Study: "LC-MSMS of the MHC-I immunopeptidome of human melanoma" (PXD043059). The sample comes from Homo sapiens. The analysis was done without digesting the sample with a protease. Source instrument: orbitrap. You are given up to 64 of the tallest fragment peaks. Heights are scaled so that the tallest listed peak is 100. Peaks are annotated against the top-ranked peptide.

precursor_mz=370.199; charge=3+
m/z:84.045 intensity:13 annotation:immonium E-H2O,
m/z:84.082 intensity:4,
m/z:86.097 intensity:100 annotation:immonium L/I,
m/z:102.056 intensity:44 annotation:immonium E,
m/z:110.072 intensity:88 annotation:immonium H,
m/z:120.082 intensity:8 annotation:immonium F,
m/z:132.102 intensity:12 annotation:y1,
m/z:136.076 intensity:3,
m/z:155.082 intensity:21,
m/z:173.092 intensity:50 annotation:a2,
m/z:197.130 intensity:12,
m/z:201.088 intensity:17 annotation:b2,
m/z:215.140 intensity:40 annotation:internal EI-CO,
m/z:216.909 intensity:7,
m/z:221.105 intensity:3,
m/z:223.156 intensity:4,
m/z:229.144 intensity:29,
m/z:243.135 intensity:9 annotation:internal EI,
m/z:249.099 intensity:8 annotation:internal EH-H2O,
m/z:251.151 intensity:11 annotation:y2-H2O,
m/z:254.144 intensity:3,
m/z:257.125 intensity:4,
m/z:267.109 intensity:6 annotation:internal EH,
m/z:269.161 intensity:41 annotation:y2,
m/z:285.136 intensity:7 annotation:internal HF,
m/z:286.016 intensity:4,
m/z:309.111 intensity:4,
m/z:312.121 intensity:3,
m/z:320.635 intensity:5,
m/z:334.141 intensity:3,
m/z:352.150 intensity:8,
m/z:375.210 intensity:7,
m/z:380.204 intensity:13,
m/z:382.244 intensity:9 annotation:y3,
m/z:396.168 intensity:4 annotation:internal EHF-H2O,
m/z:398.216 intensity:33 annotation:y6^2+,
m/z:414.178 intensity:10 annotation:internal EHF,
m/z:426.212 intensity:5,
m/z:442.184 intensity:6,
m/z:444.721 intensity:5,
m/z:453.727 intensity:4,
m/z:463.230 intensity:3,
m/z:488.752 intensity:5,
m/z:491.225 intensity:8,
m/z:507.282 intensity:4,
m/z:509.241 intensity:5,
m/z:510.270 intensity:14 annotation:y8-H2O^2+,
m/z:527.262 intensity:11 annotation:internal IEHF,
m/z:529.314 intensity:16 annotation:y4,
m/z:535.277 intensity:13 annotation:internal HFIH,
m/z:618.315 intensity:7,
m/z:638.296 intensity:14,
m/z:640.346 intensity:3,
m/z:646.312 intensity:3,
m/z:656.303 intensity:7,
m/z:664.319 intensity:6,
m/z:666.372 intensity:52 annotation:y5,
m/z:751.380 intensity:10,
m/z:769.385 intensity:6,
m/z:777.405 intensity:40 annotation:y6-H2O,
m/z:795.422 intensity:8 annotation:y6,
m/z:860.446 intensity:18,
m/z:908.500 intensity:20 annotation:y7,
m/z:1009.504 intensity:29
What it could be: {"AEIEHFIHI": 0.55, "AEIEHFIHL": 0.40}
These differ only by I and L, which have the same mass.
Precursor neutral mass: 1107.575 Da